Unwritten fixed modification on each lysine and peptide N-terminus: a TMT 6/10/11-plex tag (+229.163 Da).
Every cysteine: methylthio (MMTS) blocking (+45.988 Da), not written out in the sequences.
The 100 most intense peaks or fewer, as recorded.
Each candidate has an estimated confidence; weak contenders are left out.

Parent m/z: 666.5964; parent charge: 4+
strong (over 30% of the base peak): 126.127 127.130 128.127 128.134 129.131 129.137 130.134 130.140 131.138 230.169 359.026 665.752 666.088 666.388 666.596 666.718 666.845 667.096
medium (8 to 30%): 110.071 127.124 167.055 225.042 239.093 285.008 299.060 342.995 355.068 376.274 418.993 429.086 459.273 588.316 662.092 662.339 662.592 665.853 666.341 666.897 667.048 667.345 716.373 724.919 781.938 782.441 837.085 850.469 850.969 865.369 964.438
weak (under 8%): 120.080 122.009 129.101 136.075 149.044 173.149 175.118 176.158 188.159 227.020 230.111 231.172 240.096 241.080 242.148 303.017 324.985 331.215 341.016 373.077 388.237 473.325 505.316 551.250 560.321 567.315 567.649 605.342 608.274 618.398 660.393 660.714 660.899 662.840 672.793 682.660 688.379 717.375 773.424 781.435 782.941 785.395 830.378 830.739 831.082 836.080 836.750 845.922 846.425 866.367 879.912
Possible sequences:
1. TQEQCVHNETKNELEK [secure]
Modifications: only the fixed ones | Formula: C103[13C]12H190N27[15N]3O37S2 | Calculated mass: 2662.3663 Da | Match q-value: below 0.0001 | Order taken from the database: T10-E13
Assigned peaks: 110.071 = imm(H), 126.127 = reporter ion, 127.124 = reporter ion, 127.130 = reporter ion, 128.127 = reporter ion, 128.134 = reporter ion, 129.131 = reporter ion, 129.137 = reporter ion, 130.134 = reporter ion, 130.140 = reporter ion, 131.138 = reporter ion, 230.169 = whole tag, 231.172 = whole tag 13C, 331.215 = b1+, 376.274 = y1+, 459.273 = b2+, 505.316 = y2+, 551.250 = b7++, 560.321 = a3+, 567.315 = y10+++, 567.649 = y10+++ 13C, 588.316 = b3+, 608.274 = b8++, 618.398 = y3+, 660.393 = y7++, 660.899 = y7++ 13C, 662.092 = prec-H2O++++, 662.339 = prec-NH3++++, 662.592 = prec-NH3++++ 13C, 662.840 = prec-NH3++++ 13C2, 666.596 = prec++++, 666.845 = prec++++ 13C, 667.096 = prec++++ 13C2, 667.345 = prec++++ 13C3, 672.793 = b9++, 682.660 = b13+++, 688.379 = a4+, 716.373 = b4+, 717.375 = b4+ 13C, 724.919 = y8++, 773.424 = y9-NH3++, 781.938 = y9++, 782.441 = y9++ 13C, 782.941 = y9++ 13C2, 850.469 = y10++, 850.969 = y10++ 13C, 865.369 = b5+, 866.367 = b5+ 13C, 964.438 = b6+

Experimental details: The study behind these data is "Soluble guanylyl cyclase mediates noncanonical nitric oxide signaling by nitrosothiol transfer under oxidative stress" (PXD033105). Species in the dataset: Mus musculus and Rattus norvegicus. Protein digestion was performed with trypsin. These spectra were measured on Q Exactive HF.